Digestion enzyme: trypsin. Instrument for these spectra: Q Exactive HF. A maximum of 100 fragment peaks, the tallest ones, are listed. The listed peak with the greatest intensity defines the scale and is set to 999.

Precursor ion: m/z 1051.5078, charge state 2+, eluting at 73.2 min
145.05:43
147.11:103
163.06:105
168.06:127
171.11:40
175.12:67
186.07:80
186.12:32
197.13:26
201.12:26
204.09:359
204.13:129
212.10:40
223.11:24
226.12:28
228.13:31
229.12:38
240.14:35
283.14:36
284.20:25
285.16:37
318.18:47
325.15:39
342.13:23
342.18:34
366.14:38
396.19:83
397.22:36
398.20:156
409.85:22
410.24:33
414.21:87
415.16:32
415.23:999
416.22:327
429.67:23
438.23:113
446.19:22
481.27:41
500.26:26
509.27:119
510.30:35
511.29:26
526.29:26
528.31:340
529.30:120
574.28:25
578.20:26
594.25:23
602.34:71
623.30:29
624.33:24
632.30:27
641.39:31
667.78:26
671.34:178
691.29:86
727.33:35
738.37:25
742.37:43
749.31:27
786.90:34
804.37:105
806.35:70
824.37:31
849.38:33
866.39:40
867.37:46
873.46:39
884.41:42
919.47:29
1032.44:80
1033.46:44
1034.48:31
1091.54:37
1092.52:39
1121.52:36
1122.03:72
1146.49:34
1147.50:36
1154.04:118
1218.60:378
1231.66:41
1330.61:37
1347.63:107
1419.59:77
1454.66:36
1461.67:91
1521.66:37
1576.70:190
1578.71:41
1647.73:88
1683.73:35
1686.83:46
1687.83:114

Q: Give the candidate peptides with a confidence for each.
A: GLLGNAN[Deamidated]NEPSDDYILPNGK, 0.95

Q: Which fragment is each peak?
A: 147.11 y1; 204.13 y2; 318.18 y3; 415.23 y4; 528.31 y5; 641.39 y6; 919.47 y8; 1121.52 y10; 1218.60 y11; 1347.63 y12; 1461.67 y13; 1576.70 y14; 1647.73 y15; 824.37 y15(2+); 171.11 b2; 284.20 b3; 526.29 b6; 884.41 b9; 186.12 y2-H2O; 397.22 y4-H2O; 398.20 y4-NH3; 511.29 y5-NH3; 1330.61 y12-NH3; 438.23 b5-NH3; 509.27 b6-NH3; 623.30 b7-H2O; 866.39 b9-H2O; 867.37 b9-NH3; 212.10 int. PN; 285.16 int. LGN; 691.29 int. PSDDYI

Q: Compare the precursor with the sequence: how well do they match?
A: Calculation gives m/z 1051.5055, hence an error of +2.2 ppm.

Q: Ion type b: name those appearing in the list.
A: b2, b3, b6 and b9.

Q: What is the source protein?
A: Apolipophorins (100120378, A0A7M7G5E8), residues 2938 to 2957.

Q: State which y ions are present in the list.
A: y1, y2, y3, y4, y5, y6, y8, y10, y11, y12, y13, y14 and y15.